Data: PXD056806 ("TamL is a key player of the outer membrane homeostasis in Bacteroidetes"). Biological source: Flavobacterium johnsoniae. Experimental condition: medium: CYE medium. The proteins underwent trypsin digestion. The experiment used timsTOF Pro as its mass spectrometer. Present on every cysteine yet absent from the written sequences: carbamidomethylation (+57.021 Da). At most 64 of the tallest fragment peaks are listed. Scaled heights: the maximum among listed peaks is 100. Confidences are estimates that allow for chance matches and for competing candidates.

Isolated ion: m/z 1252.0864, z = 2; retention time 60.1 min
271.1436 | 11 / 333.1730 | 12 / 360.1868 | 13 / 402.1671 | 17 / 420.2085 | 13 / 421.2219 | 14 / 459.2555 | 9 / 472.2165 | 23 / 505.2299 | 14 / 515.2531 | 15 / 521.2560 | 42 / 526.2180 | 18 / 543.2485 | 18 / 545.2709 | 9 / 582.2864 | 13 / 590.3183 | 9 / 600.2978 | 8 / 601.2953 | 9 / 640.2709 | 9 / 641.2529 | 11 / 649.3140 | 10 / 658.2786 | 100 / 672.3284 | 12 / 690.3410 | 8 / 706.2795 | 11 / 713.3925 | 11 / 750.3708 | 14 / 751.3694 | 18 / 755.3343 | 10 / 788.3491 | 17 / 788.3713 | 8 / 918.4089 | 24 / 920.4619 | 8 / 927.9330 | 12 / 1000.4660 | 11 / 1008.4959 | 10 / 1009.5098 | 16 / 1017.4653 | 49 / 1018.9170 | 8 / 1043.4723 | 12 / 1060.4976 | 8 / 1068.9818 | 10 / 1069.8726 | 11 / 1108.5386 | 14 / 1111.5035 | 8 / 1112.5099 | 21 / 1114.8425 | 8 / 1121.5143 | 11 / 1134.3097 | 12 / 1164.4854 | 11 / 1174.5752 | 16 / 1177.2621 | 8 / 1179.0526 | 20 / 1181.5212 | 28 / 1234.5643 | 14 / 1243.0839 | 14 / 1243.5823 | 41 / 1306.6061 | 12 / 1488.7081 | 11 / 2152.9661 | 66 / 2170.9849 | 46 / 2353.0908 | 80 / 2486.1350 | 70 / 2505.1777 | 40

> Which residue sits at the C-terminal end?
The residue is asparagine (N).

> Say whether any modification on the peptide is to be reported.
Nope.

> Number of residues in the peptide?
25 residues long.

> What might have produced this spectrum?
TGAGNAADPYVYNTTSGITQTSSIN (almost certain, 99%)

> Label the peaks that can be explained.
333.1730 is y3; 420.2085 is y4; 521.2560 is y5; 649.3140 is y6; 750.3708 is y7; 920.4619 is y9; 1108.5386 is y11; 472.2165 is b6; 543.2485 is b7; 658.2786 is b8; 755.3343 is b9; 918.4089 is b10; 1017.4653 is b11; 2170.9849 is b22; 1306.6061 is y13-17; 526.2180 is b7-17; 640.2709 is b8-18; 641.2529 is b8-17; 2152.9661 is b22-18; 2353.0908 is b24-18; 515.2531 is a7; 1243.0839 is precursor-18^2+; 1243.5823 is precursor-17^2+

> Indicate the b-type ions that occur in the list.
b6, b7, b8, b9, b10, b11 and b22.

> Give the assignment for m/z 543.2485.
m/z 543.2485 is b7: the first 7 residues (TGAGNAA), charge 1+.